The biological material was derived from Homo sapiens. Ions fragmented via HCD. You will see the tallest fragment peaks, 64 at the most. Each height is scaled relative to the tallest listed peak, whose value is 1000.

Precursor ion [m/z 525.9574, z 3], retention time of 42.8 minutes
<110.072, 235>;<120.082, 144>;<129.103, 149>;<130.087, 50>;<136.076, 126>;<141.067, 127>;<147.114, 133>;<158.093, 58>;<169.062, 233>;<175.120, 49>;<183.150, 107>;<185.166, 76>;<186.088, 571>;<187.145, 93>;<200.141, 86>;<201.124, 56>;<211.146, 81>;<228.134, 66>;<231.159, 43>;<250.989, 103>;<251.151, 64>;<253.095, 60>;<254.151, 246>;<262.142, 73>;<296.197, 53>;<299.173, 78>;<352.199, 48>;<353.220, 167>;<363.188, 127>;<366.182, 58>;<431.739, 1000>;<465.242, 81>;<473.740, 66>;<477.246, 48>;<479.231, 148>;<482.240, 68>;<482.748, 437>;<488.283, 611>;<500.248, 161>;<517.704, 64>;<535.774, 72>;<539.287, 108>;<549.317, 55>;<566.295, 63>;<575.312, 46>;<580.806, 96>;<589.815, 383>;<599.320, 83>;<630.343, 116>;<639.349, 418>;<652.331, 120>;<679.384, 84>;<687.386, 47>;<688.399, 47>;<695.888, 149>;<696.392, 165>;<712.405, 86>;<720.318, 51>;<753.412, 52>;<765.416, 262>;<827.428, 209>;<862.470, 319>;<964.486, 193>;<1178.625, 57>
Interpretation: ANIVTLHDIVHTDK
Confidence: 99%
Modified residues: none
Formula: C69H114N20O22
Calculated monoisotopic mass: 1574.8417 Da
Organism: Homo sapiens
Residues whose order the peaks leave open: A1-N2
Peak labels: y1 (147.11), y2 (262.14), y3 (363.19), y4 (500.25), y5 (599.32), y6 (712.41), y7 (827.43), y8 (964.49), y8^2 (482.75), y9^2 (539.29), y10 (1178.63), y10^2 (589.82), y11^2 (639.35), y12^2 (695.89), b2 (186.09), b3 (299.17), y1-H2O (129.10), y1-NH3 (130.09), y4-H2O (482.24), y8-H2O^2 (473.74), y10-H2O^2 (580.81), y11-H2O^2 (630.34), y12-NH3^2 (687.39), b2-NH3 (169.06), a2 (158.09), internal-NI-CO (200.14), internal-VT (201.12), internal-NI (228.13), internal-LH (251.15), internal-HD (253.10), internal-TLH (352.20), internal-LHD (366.18), imm. H (110.07), y12^2 isotope (696.39)